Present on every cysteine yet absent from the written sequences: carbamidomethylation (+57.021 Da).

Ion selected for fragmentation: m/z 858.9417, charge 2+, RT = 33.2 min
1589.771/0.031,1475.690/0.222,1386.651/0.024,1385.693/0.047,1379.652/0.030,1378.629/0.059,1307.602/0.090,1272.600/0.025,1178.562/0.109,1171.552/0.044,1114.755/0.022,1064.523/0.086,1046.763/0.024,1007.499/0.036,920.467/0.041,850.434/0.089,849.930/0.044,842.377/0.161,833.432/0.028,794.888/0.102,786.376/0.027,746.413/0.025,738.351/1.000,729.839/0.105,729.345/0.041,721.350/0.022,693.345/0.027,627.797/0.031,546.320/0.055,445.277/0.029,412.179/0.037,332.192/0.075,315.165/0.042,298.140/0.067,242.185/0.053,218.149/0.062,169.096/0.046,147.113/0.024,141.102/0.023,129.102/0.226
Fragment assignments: 147.11 [y1+] | 218.15 [y2+] | 332.19 [y3+] | 445.28 [y4+] | 546.32 [y5+] | 746.41 [y7+] | 833.43 [y8+] | 920.47 [y9+] | 1007.50 [y10+] | 1064.52 [y11+] | 1178.56 [y12+] | 1307.60 [y13+] | 1378.63 [y14+] | 1475.69 [y15+] | 738.35 [y15++] | 794.89 [y16++] | 242.19 [b2+] | 1171.55 [b12+] | 1272.60 [b13+] | 1385.69 [b14+] | 693.35 [b14++] | 129.10 [y1-H2O+] | 315.17 [y3-NH3+] | 729.35 [y15-H2O++] | 729.84 [y15-NH3++] | 786.38 [y16-NH3++] | 627.80 [b13-H2O++] | 849.93 [precursor-H2O++] | 850.43 [precursor-NH3++] | 141.10 [internal PA-CO] | 169.10 [internal PA] | 298.14 [internal PAE] | 412.18 [internal PAEN]
Peptide matches:
#1 KLPAENGSSSAETLNAK (99%)
Elemental formula: C71H121N21O28
Theoretical neutral mass: 1715.8690 Da
Precursor error: -0.1 ppm
Share of listed intensity explained: 91%
Cleavages seen: 15 of 16
Species: Homo sapiens
Precursor neutral mass: 1715.869 Da

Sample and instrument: Sample from Homo sapiens. The sample was digested using trypsin. MS/MS fragmentation: HCD.